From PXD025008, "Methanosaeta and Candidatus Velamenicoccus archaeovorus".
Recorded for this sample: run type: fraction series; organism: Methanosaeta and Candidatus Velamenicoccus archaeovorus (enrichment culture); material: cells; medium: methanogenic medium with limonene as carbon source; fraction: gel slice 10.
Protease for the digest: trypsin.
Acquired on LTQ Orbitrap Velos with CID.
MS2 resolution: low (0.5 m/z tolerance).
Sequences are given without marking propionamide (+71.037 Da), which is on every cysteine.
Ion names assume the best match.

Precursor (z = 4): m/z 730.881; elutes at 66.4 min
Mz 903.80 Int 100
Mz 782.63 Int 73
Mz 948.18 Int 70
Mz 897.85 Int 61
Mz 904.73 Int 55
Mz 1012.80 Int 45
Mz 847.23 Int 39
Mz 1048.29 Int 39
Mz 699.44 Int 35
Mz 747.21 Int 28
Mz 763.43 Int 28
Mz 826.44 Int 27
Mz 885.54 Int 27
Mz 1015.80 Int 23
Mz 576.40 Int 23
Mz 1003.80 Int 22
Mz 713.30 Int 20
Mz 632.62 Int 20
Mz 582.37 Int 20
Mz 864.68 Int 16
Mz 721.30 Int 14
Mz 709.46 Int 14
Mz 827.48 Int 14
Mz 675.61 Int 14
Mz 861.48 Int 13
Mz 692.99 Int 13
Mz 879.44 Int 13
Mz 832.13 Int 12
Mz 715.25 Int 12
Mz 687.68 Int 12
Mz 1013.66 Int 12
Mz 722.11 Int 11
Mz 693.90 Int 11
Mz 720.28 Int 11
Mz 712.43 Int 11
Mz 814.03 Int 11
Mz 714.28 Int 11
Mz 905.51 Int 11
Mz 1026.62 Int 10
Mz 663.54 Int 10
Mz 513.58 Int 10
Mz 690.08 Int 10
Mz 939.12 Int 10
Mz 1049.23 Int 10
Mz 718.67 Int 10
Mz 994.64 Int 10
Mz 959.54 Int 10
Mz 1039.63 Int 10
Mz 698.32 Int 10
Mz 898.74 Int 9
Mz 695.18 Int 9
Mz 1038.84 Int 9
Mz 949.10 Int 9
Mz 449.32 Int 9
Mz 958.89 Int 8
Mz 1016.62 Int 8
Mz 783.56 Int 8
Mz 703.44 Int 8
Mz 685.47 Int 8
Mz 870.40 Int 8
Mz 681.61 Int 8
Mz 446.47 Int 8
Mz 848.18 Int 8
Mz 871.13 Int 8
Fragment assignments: 699.44 -> y19 3+ or a8, 763.43 -> y7, 782.63 -> y14 2+, 826.44 -> b9, 827.48 -> b9 M+1, 847.23 -> y15 2+, 885.54 -> b18 2+, 903.80 -> y26 3+, 948.18 -> y17 2+, 1012.80 -> y18 2+, 1015.80 -> b20 2+, 1026.62 -> b11, 1048.29 -> y19 2+
Call: VLVDSGGVVAESDEANNIFLKPISVNHP (confident, 99%)
PTMs: none
Elemental formula: C129H206N34O43
Monoisotopic mass: 2919.4978 Da
Matched intensity: 43%
Bonds covered: 9 of 27
Order not fixed by the main ion series: V1-L2, V3-V9, S12-D13, A15-I18, F19-L20, P22-P28